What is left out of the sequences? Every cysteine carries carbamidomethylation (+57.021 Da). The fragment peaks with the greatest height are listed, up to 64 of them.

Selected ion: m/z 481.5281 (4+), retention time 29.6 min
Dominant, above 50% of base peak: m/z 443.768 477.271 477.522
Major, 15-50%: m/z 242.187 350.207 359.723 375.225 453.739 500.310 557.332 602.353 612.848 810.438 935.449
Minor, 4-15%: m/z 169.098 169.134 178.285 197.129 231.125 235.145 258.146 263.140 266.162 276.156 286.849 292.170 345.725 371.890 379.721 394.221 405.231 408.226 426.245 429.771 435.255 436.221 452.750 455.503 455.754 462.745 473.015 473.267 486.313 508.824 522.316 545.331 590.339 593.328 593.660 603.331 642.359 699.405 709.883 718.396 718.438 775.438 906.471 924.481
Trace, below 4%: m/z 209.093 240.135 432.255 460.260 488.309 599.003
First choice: KHQKPVPALNQ[-17.0265]PGGIVEK (confidence 75%) or KHQKPVPALN[-17.0265]QPGGIVEK (confidence 15%)
Positional isomers that this scan does not fully resolve.
From protein: Large ribosomal subunit protein uL24 (rplX, P60625)
Neutral mass: 1922.083 Da
Peaks accounted for, assuming the first:
  169.098 internal PA
  169.134 internal PV-CO
  197.129 internal PV
  209.093 internal Q[-17.0265]P
  258.146 y_2-H2O
  266.162 b_2
  276.156 y_2
  350.207 y_7++
  359.723 b_6++
  371.890 b_10+++
  375.225 y_3
  394.221 b_3
  435.255 b_8-NH3++
  436.221 internal LNQ[-17.0265]P
  443.768 b_8++
  453.739 y_9-H2O++
  460.260 b_13+++
  462.745 y_9++
  477.271 parent-NH3++++
  477.522 parent-NH3++++ iso1
  488.309 y_4
  500.310 b_9++
  522.316 b_4
  545.331 y_5
  557.332 b_10++
  599.003 y_17+++
  602.353 y_6
  603.331 y_12++
  612.848 b_11++
  699.405 y_7
  709.883 b_14-NH3++
  718.396 b_14++
  718.438 b_6
  810.438 y_8
  906.471 y_9-H2O
  924.481 y_9

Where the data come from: The biological source of the sample is Escherichia coli. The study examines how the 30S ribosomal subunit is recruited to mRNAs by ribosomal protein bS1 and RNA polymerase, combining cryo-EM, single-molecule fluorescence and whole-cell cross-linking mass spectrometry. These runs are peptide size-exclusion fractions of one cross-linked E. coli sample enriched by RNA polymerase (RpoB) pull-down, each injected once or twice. Recorded for this sample: fraction: peptide SEC fraction 10. Peptides were generated by digestion with trypsin. Acquisition: HCD on Orbitrap Fusion Lumos.